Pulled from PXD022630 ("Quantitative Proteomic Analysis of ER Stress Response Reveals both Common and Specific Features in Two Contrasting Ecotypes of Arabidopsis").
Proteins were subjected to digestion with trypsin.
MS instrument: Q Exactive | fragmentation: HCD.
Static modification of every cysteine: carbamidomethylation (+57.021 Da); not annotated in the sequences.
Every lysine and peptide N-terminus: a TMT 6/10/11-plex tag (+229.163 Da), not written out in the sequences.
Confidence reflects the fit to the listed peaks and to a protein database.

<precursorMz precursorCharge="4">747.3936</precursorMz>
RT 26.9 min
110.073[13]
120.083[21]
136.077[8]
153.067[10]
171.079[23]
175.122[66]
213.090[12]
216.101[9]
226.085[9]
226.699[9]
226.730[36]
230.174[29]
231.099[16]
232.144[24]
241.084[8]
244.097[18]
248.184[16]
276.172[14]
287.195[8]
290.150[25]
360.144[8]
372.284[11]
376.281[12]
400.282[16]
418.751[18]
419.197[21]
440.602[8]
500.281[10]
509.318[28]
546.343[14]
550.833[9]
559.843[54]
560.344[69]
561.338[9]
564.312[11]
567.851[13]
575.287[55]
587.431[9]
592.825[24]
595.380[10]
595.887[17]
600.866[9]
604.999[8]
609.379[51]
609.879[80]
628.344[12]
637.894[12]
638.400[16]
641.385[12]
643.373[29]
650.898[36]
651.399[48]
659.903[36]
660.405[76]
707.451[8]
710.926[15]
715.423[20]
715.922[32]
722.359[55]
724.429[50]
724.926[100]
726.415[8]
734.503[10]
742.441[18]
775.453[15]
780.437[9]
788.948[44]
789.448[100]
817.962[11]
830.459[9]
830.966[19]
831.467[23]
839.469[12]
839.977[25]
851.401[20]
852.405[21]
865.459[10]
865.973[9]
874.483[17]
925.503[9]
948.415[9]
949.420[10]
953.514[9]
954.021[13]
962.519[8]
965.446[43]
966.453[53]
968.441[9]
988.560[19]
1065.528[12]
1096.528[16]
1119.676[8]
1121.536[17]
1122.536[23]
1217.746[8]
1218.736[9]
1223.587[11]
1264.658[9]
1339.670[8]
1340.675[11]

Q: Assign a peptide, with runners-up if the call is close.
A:
1. KFPGETVTEETSTGVNEFGVEDR | 0.99

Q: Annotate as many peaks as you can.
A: y1 at 175.12, y2 at 290.15, y3 at 419.20, y5 at 575.29, y6 at 722.36, y7 at 851.40, y8 at 965.45, y10 at 1121.54, b1 at 587.43, b2 at 734.50, b5²⁺ at 509.32, b6²⁺ at 559.84, b7 at 1217.75, b7²⁺ at 609.38, b8²⁺ at 659.90, b9²⁺ at 724.43, b10²⁺ at 788.95, b11²⁺ at 839.47, y8-NH3 at 948.42, b6-H2O²⁺ at 550.83, b7-NH3²⁺ at 600.87, b8-H2O²⁺ at 650.90, b9-H2O²⁺ at 715.42, b10-NH3²⁺ at 780.44, b11-H2O²⁺ at 830.46, b11-NH3²⁺ at 830.97, b12-NH3²⁺ at 874.48, b14-NH3²⁺ at 953.51, int TEE at 360.14, immonium F at 120.08, tag ion at 230.17, b6²⁺ iso1 at 560.34, b8-H2O²⁺ iso1 at 651.40, b9-H2O²⁺ iso1 at 715.92, b11-NH3²⁺ iso1 at 831.47, y7 iso1 at 852.41, y8-NH3 iso1 at 949.42, b14-NH3²⁺ iso1 at 954.02, y10 iso1 at 1122.54, b7 iso1 at 1218.74

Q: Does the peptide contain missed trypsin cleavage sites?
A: The sequence shows 1: after K1.

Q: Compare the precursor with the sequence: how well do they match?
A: m/z calculated: 747.3816. Resulting error: +16.1 ppm.

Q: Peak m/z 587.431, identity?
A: m/z 587.431 represents b1, namely the first residue (K), charge 1+.